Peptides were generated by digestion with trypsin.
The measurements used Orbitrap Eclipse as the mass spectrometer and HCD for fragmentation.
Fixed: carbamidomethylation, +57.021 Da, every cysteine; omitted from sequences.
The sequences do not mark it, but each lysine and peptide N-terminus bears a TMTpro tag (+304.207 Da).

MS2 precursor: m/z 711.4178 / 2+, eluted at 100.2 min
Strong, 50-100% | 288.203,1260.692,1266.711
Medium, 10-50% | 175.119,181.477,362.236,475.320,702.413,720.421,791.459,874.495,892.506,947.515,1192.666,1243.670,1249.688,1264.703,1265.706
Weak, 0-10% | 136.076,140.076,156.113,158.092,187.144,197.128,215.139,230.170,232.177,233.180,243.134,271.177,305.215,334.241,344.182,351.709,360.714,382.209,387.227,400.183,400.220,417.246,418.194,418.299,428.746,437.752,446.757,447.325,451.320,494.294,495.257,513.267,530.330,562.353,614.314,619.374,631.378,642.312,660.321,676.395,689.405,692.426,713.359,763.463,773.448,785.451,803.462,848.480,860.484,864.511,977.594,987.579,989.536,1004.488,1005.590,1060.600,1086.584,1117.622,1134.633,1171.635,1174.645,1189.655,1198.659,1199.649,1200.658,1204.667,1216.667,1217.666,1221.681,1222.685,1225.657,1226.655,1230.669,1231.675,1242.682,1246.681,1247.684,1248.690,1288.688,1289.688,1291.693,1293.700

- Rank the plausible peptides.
  GLSGTATLELR [99%]

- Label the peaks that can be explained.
  y1 (175.119), y2 (288.203), y3 (417.246), y4 (530.330), y5 (631.378), y6 (702.413), y6^2+ (351.709), y7 (803.462), y8 (860.484), y9 (947.515), y10 (1060.600), b1 (362.236), b2 (475.320), b3 (562.353), b4 (619.374), b5 (720.421), b6 (791.459), b7 (892.506), b8 (1005.590), b9 (1134.633), y1-NH3 (158.092), y2-NH3 (271.177), y3-NH3 (400.220), y7-H2O (785.451), b6-H2O (773.448), b7-H2O (874.495), b8-H2O (987.579), a1 (334.241), a2 (447.325), a5 (692.426), a6 (763.463), a7 (864.511), a8 (977.594), int TLE (344.182), int TATL (387.227), cleaved tag (305.215)

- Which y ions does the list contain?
  y1, y2, y3, y4, y5, y6, y7, y8, y9 and y10.

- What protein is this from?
  Aminopeptidase B (Rnpep, Q8VCT3, Mus musculus), residues 58 to 68.

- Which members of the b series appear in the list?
  b1, b2, b3, b4, b5, b6, b7, b8 and b9.